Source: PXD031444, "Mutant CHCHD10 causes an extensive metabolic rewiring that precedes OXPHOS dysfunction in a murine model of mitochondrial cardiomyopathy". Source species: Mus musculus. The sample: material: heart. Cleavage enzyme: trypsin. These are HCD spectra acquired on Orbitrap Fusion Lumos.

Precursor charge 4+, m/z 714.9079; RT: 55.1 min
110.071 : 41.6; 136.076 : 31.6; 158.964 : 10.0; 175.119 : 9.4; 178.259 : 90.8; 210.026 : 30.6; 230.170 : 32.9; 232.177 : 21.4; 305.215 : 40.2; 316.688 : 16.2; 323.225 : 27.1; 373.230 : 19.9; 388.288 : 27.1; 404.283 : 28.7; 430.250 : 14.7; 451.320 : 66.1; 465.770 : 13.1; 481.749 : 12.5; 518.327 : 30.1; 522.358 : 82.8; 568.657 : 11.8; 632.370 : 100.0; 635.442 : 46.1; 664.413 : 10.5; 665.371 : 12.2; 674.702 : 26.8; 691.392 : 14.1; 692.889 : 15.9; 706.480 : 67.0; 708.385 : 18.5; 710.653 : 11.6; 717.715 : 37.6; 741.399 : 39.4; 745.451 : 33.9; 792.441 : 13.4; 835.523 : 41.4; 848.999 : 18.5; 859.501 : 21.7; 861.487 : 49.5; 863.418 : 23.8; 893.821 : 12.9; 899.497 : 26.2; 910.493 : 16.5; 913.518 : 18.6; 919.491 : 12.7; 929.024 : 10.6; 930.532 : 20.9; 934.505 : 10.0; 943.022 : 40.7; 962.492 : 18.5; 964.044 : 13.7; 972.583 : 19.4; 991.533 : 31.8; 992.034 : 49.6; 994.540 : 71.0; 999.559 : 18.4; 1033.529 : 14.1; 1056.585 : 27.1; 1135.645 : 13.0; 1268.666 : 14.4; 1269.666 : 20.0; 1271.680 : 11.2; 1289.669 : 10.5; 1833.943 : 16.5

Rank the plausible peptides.
- [+304.2071]-VNNLNATEEK[+304.2071]YHEALAK[+304.2071] - confident

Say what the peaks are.
imm H (110.071), imm Y (136.076), tag ion (305.215), b1 (404.283), y1 (451.320), b2 (518.327), y2 (522.358), b3 (632.370), y3 (635.442), b12(3+) (674.702), int EEK[+304.2071] (691.392), y4 (706.480), precursor-17(4+) (710.653), b13(3+) (717.715), b14(3+) (741.399), b4 (745.451), int TEEK[+304.2071] (792.441), y5 (835.523), y9(2+) (848.999), b5 (859.501), b10(2+) (861.487), y10(2+) (913.518), b6 (930.532), b11-17(2+) (934.505), b11(2+) (943.022), y11(2+) (964.044), y6 (972.583), y12(2+) (999.559), y13(2+) (1056.585), y7 (1135.645), b9 (1289.669)

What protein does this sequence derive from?
Superoxide dismutase [Mn], mitochondrial (Sod2, P09671), residues 59 to 75.